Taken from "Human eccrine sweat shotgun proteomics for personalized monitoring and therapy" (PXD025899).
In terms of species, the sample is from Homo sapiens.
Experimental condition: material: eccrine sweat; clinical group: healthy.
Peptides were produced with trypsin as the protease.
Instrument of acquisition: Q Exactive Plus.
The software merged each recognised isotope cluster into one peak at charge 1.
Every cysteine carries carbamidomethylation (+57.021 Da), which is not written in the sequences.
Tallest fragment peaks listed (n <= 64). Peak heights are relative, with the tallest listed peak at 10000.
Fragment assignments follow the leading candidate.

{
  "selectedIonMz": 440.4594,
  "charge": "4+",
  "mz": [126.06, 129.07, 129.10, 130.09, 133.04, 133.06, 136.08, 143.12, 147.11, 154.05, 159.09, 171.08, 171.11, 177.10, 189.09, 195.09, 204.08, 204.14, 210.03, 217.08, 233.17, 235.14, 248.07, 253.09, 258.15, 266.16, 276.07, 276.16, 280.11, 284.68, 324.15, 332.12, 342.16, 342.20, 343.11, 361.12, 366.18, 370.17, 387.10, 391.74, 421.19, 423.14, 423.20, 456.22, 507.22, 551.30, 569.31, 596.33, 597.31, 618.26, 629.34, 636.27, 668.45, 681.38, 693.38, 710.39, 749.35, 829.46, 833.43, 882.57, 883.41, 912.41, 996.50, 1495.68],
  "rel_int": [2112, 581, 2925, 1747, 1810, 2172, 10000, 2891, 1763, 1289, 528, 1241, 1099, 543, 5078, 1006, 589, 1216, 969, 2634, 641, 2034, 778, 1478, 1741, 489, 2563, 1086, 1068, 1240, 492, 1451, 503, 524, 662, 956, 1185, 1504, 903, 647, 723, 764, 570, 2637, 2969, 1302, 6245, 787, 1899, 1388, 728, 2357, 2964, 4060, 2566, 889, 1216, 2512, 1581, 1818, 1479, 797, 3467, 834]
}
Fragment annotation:
y1-H2O 129.10
y1-NH3 130.09
immonium C(cam) 133.04
immonium Y 136.08
y1 147.11
a2 235.14
y2-H2O 258.15
y2 276.16
GFH internal 342.16
ECA-H2O internal 343.11
ECA internal 361.12
y6-H2O(2+) 366.18
y4 507.22
y5-H2O 618.26
y5 636.27
y6 749.35
y7 912.41
First choice: VYGFHKDYIECAEK
Confidence in the match: strong, 90%
Formula: C80H115N19O24S
Theoretical neutral mass: 1757.8083 Da
Backbone bonds with an ion: 6 of 13
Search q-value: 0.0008
Species: Homo sapiens
Order taken from the database: V1-D7, C11-A12